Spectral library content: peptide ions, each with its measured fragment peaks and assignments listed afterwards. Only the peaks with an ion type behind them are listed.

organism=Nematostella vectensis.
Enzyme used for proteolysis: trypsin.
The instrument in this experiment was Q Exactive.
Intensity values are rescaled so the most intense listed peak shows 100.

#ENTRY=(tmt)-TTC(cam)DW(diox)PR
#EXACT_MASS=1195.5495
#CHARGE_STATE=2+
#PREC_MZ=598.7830
        MZ  intensity      label
--------------------------------
   112.087         20  imm R-NH3
   158.092         15     y1-NH3
   175.118         40         y1
   230.169         71  whole tag
   255.144         41     y2-NH3
   272.171         37         y2
   303.222          7         a1
   331.217         18         b1
   432.264          9         b2
   473.213        100     y3-NH3
   490.239         56         y3
   564.301          6         a3
   589.774          8   p-H2O 2+
   592.297          7         b3
   605.265          5         y4
   707.320         56         b4
   765.293          6         y5
   866.344         14         y6
   897.394         26         a5
   925.389         28         b5
Certainty: 90%